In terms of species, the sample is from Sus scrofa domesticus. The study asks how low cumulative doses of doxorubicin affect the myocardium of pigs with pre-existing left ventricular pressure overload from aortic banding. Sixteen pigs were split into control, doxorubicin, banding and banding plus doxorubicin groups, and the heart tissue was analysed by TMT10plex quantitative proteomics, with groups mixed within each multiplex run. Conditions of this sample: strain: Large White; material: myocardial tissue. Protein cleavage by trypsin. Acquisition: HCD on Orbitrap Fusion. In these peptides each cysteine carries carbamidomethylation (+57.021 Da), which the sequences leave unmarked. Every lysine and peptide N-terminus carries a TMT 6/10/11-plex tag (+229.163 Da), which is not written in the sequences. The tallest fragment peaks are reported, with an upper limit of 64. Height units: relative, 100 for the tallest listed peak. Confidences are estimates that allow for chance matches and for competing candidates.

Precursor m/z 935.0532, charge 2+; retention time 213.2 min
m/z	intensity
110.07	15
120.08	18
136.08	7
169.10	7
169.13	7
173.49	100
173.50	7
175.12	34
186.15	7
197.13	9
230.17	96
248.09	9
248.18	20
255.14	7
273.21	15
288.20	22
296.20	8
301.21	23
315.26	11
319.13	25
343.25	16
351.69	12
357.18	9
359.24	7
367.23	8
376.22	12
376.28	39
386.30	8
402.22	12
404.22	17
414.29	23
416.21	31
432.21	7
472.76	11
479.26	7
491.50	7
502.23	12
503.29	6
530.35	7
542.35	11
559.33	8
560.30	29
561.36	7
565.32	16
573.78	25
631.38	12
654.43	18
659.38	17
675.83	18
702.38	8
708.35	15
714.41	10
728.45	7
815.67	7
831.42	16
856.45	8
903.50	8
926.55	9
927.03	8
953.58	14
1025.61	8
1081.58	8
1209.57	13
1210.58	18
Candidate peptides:
1. ALQSVLQSVPLSELR (very strong)
Modifications: only the fixed ones
Theoretical neutral mass: 1868.0934 Da
Precursor mass error: -0.8 ppm
Explained intensity: 25%
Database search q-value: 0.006
Precursor neutral mass: 1868.092 Da
Identified fragments:
ion	m/z
y1	175.12
y2	288.20
y6	714.41
b1	301.21
b2	414.29
b3	542.35
b5	728.45
a1	273.21
a2	386.30
precursor-NH3 2+	926.55
cleaved tag	230.17
Further peaks fit a co-eluting peptide: TFSHELSDFGLESTAGEIPVVAIR (3+, m/z 935.49): y3 359.24, b3 565.32, y6 654.43, b4 702.38, b5 831.42, y9 953.58